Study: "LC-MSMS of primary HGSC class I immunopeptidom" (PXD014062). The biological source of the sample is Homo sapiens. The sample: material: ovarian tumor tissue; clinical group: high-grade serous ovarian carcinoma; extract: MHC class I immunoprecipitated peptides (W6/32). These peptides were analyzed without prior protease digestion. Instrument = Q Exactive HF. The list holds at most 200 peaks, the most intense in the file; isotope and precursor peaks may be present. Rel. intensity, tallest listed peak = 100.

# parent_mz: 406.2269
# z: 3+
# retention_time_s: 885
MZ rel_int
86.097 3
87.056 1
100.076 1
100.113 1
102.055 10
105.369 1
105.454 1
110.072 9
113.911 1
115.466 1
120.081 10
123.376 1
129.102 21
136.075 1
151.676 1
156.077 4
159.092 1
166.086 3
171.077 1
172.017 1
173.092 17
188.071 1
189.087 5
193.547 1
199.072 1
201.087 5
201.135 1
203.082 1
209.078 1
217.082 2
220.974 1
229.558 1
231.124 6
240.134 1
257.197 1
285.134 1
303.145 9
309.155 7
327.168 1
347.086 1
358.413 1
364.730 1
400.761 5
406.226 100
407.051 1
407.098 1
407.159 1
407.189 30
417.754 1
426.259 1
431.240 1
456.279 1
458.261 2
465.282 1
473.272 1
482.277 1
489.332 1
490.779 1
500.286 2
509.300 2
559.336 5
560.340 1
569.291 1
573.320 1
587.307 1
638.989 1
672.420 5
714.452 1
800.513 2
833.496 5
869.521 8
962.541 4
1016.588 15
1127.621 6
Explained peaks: {"86.097": "immonium L/I", "102.055": "immonium E", "110.072": "immonium H", "120.081": "immonium F", "166.086": "y_1", "173.092": "a_2", "189.087": "internal ES-28", "199.072": "internal ES-18", "201.087": "b_2", "217.082": "internal ES", "257.197": "internal KK", "285.134": "y_2-18", "303.145": "y_2", "400.761": "y_6^2", "406.226": "parent^3", "431.240": "y_3", "456.279": "y_7-18^2", "458.261": "internal SEKI", "465.282": "y_7^2", "500.286": "y_8-17^2", "559.336": "y_4", "560.340": "y_4+i", "573.320": "y_9^2", "672.420": "y_5", "800.513": "y_6", "1016.588": "y_8", "1127.621": "y_9-18"}
Sequence: AESEKIKKHF - confident
PTMs: none; Molecular formula: C55H89N15O16; Error: -1.9 ppm; Share of listed intensity explained: 65%; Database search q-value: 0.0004; Source protein: Mechanosensitive cation channel TMEM63B (TMEM63B, Q5T3F8); Residues whose order the peaks leave open: none